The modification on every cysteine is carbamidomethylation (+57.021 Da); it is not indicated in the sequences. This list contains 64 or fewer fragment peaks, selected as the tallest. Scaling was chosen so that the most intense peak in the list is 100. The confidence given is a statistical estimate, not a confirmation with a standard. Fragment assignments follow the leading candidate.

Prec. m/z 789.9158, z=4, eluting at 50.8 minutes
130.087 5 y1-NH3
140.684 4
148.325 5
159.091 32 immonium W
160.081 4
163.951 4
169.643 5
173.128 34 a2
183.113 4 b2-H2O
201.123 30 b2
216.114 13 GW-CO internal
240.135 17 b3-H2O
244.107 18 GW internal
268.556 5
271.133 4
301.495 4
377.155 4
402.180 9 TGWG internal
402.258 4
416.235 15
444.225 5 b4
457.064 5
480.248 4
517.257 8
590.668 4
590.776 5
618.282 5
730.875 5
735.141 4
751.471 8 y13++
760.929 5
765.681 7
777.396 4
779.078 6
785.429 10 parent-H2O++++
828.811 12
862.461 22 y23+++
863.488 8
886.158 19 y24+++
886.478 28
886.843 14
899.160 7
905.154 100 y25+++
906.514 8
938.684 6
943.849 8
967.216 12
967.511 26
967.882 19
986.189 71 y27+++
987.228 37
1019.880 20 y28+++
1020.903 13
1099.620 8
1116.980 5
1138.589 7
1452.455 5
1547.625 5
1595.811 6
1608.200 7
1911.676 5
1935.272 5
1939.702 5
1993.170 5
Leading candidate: VTGWGATDPDSLRPSDTLREVTVTVLSRK
Confidence: low, 60%
Alternatives: other (low, 40%)

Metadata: Origin (species): Homo sapiens. The proteins were cleaved with trypsin. Ion dissociation was performed by HCD.